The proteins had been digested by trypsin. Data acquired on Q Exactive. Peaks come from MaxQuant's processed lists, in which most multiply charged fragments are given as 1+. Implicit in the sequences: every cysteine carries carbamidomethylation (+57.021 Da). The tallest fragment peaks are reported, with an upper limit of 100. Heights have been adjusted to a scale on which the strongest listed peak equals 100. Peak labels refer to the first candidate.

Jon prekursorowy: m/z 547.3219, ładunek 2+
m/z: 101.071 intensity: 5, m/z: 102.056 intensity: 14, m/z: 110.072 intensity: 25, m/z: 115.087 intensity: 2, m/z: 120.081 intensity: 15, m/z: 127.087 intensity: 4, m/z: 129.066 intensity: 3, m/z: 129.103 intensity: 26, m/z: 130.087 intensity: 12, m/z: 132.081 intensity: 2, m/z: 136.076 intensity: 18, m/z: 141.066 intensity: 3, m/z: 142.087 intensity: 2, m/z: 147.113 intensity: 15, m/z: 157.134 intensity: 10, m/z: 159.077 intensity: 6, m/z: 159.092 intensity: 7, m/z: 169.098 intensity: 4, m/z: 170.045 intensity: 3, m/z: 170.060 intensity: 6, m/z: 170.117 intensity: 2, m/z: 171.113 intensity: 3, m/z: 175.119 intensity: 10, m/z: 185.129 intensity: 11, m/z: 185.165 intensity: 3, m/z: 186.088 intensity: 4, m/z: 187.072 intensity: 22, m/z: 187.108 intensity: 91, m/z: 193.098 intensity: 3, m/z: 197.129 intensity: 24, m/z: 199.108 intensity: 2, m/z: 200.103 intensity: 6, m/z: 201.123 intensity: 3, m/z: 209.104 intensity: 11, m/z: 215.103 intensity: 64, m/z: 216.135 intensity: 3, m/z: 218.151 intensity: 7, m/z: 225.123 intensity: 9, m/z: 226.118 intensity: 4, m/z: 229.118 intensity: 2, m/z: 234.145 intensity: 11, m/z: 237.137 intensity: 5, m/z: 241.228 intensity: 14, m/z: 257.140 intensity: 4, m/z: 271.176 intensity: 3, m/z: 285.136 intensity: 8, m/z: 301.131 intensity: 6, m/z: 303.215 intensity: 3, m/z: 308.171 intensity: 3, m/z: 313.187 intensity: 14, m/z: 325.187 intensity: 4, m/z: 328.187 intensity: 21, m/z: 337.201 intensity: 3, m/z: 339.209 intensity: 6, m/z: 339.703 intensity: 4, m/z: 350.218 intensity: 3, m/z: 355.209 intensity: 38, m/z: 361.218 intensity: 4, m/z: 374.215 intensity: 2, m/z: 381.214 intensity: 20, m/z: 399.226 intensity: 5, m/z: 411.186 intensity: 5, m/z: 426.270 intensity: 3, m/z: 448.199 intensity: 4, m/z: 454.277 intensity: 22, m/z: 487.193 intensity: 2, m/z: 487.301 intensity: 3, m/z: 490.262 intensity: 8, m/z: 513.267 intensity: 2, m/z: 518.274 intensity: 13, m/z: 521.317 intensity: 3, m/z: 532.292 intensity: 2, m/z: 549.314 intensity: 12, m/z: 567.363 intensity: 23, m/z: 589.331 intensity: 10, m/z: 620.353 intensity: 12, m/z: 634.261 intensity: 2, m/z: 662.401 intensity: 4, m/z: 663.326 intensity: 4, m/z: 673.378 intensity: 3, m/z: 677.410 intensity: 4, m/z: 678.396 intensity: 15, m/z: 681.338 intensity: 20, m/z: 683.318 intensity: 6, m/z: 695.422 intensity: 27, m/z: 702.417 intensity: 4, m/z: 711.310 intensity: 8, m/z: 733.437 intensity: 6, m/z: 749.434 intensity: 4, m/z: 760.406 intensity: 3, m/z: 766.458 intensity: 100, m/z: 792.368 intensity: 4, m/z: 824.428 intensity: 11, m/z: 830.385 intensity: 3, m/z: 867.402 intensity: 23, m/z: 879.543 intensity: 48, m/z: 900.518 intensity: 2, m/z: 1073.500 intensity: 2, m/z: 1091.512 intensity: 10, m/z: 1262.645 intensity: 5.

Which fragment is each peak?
{"y1 +K": 147.113, "y2 +A": 218.151, "y3 +H": 355.209, "y4 +V": 454.277, "y5 +I": 567.363, "y6 +Q": 695.422, "y7 +A": 766.458, "y8 +I": 879.543, "b2 +DV": 215.103, "b3 +I": 328.187, "b4 +A": 399.226, "y1-H2O": 129.103, "y1-NH3": 130.087, "y2-NH3": 201.123, "y3-H2O": 337.201, "y6-NH3": 678.396, "y6-NH3++": 339.703, "y7-NH3": 749.434, "b4-H2O": 381.214, "a2": 187.108, "internal-IA-CO": 157.134, "internal-IA": 185.129, "internal-AQ": 200.103, "internal-HA": 209.104, "internal-VH": 237.137, "internal-VHA": 308.171, "internal-IAQ": 313.187, "internal-IVH": 350.218, "internal-IAQI": 426.270, "Imm-Q": 101.071, "Imm-H": 110.072}

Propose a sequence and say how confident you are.
  DVIAQIVHAK [99%]

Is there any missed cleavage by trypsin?
None.

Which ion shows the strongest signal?
For m/z 766.458, the assignment is y7: the last 7 residues (AQIVHAK), charge 1+.

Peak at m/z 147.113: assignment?
Peak m/z 147.113 -> y1: the last residue (K), charge 1+.